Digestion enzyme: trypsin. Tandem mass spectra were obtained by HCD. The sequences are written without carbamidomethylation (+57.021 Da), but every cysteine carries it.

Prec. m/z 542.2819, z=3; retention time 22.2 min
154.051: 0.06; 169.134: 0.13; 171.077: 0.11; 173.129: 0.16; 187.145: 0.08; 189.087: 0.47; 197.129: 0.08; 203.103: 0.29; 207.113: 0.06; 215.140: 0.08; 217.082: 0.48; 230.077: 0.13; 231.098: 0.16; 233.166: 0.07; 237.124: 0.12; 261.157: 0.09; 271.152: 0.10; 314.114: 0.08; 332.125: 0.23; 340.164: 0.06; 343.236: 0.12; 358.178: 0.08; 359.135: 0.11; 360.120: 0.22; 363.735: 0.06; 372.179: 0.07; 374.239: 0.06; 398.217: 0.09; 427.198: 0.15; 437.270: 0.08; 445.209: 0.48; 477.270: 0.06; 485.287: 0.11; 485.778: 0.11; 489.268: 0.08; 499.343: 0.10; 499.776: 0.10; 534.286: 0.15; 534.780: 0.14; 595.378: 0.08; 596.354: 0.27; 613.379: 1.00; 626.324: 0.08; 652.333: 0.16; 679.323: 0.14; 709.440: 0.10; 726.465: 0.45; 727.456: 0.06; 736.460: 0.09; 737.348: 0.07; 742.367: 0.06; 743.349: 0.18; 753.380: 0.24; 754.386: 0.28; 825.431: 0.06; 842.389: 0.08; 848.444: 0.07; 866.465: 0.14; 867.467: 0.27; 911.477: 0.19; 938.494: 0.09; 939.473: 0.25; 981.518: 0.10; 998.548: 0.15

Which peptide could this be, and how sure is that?
TEATLQNLQDIHNK [99%]

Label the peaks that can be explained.
203.103 a2, 754.386 y6, 867.467 y7, 753.380 y13-H2O^2, 231.098 b2, 981.518 y8, 398.217 y3, 261.157 y2, 626.324 y5, 737.348 y6-NH3